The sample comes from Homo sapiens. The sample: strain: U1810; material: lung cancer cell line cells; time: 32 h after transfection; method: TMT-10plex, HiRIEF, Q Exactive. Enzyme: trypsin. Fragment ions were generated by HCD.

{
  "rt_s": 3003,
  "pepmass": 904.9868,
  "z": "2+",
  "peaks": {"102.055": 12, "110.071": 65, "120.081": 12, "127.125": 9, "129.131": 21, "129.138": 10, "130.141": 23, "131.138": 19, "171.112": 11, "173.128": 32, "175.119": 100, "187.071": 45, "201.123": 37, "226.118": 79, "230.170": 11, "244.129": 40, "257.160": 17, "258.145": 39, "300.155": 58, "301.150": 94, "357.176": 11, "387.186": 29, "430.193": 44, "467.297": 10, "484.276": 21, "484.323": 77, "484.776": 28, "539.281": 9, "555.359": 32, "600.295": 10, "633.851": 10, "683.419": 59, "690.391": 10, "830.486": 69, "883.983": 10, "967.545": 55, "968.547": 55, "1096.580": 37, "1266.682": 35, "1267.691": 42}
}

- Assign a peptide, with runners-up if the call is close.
  (+43.01)-SLGELGLEHFQAPLVR
Chance of being right: 99%
Also possible: nothing close

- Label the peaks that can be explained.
  immonium E = 102.055 | immonium H = 110.071 | immonium F = 120.081 | internal LG = 171.112 | y1+ = 175.119 | internal GE = 187.071 | b2-H2O+ = 226.118 | b2+ = 244.129 | y2-NH3+ = 257.160 | internal LGE = 300.155 | b3+ = 301.150 | internal GELG = 357.176 | b4+ = 430.193 | y4-NH3+ = 467.297 | y8++ = 484.276 | y4+ = 484.323 | y5+ = 555.359 | b6+ = 600.295 | y11++ = 633.851 | y6+ = 683.419 | y12++ = 690.391 | y7+ = 830.486 | y8+ = 967.545 | y8+ isotope = 968.547 | y9+ = 1096.580 | y11+ = 1266.682 | y11+ isotope = 1267.691